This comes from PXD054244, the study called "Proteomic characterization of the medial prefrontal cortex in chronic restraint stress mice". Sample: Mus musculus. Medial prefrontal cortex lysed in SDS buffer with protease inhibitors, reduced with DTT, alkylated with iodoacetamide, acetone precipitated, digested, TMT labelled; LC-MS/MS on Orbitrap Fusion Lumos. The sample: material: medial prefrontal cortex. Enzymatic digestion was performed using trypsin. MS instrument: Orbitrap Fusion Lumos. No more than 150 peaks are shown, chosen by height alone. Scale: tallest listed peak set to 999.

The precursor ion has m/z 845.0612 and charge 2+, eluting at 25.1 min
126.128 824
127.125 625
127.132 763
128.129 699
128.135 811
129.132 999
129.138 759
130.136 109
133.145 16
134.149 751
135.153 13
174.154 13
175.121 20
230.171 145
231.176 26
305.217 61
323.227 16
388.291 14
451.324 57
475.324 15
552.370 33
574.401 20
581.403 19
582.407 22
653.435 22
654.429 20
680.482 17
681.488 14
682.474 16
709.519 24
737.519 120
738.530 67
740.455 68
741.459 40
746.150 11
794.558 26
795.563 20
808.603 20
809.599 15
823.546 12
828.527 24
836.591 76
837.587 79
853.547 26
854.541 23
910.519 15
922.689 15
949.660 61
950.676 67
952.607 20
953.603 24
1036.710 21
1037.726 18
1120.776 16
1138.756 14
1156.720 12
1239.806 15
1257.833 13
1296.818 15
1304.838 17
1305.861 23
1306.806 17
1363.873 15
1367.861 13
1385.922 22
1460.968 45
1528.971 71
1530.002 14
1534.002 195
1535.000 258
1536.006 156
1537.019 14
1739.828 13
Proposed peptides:
#1 [TMTpro]-K[TMTpro]VLSTTK[TMTpro]: 0.65
#2 [TMTpro]-K[TMTpro]VISTTK[TMTpro]: 0.30
These differ only by I and L, which have the same mass.
Peak labels for the leading candidate: 126.128 -> reporter ion, 127.125 -> reporter ion, 127.132 -> reporter ion, 128.129 -> reporter ion, 128.135 -> reporter ion, 129.132 -> reporter ion, 129.138 -> reporter ion, 130.136 -> reporter ion, 133.145 -> reporter ion, 134.149 -> reporter ion, 135.153 -> reporter ion, 305.217 -> tag ion, 451.324 -> y1, 552.370 -> y2, 709.519 -> a1, 737.519 -> b1, 740.455 -> y4, 741.459 -> y4 iso1, 808.603 -> a2, 809.599 -> a2 iso1, 836.591 -> b2, 837.587 -> b2 iso1, 853.547 -> y5, 952.607 -> y6, 953.603 -> y6 iso1, 1036.710 -> b4